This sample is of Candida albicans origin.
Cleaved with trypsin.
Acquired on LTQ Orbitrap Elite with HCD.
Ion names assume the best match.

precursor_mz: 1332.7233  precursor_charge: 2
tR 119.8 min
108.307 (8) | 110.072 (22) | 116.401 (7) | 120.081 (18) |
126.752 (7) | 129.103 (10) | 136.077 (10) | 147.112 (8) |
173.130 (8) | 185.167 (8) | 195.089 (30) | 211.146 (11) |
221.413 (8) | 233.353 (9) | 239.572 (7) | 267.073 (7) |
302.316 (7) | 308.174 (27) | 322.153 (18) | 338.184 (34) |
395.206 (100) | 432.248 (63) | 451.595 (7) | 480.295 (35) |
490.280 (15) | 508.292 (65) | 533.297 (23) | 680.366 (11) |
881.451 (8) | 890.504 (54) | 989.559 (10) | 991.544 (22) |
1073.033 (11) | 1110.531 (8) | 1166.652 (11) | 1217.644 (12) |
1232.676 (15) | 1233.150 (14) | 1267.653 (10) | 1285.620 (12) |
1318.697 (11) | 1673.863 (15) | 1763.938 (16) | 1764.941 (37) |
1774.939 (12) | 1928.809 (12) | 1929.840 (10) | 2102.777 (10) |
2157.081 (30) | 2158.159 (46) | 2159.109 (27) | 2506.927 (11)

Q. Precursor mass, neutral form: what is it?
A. Neutral mass: 2663.432 Da; formula: (m/z − 1.00728) × 2.

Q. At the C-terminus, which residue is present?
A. K, lysine.

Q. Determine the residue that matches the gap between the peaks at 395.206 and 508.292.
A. The gap amounts to 113.086; the matching residue is leucine or isoleucine (L/I) at residue mass 113.084.

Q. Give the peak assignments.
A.
395.206 → b4
508.292 → b5
432.248 → y4
890.504 → y8
480.295 → a5
338.184 → b3
195.089 → internal-HG
308.174 → internal-HGI
533.297 → y5
991.544 → y9
110.072 → Imm-H
120.081 → Imm-F
490.280 → b5-H2O
1774.939 → b17
1217.644 → b12
680.366 → y6
211.146 → internal-IP
989.559 → b10
129.103 → y1-H2O
173.130 → a2
147.112 → y1

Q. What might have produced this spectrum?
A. TVHGIPIGDVVESQQITPIFTPSTK
Estimated probability: 0.99
Competing matches: none found

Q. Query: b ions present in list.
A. b3, b4, b5, b10, b12 and b17.

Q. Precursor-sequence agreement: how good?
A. theoretical_mz=1332.7158; error=+5.6 ppm.

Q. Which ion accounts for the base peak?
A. m/z 395.206 is labelled b4, which refers to the first 4 residues (TVHG), charge 1+.

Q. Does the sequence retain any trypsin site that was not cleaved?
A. Zero missed sites.